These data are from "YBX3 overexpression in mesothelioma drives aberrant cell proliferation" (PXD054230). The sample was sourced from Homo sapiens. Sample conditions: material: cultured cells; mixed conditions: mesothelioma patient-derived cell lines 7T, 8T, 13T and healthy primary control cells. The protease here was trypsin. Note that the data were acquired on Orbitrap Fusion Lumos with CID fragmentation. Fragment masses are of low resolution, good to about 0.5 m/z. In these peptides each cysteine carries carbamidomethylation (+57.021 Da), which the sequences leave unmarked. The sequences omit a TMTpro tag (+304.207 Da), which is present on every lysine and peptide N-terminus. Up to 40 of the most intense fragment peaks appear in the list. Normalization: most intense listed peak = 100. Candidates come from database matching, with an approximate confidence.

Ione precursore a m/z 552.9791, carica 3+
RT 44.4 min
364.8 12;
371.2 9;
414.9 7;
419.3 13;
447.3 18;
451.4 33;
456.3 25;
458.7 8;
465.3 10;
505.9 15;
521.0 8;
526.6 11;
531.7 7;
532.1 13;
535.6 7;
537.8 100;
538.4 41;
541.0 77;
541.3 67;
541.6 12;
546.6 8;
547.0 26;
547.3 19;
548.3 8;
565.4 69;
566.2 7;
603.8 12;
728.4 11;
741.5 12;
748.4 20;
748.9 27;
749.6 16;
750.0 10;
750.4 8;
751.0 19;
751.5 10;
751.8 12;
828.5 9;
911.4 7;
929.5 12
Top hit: NPPGASTYNK, 99%
Mods: only the fixed ones; Molecular formula: C61[13C]14H119N15[15N]4O22; Calculated mass: 1655.9128 Da; Mass error: +1.6 ppm; Matched intensity: 44%; Cleavages seen: 6 of 9; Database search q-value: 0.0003; Protein match: Heterogeneous nuclear ribonucleoprotein U-like protein 1 (HNRNPUL1, Q9BUJ2); Location: 722-731; Organism: Homo sapiens; Measured neutral mass: 1655.915 Da
Annotated peaks:
- 451.4: y1
- 565.4: y2
- 728.4: y3
- 364.8: y3^2+
- 458.7: y5^2+
- 419.3: b1
- 741.5: b5
- 371.2: b5^2+
- 828.5: b6
- 414.9: b6^2+
- 929.5: b7
- 465.3: b7^2+
- 603.8: b9^2+
- 911.4: b7-H2O
- 456.3: b7-H2O^2+
- 537.8: b8-H2O^2+
- 566.2: y2 M+1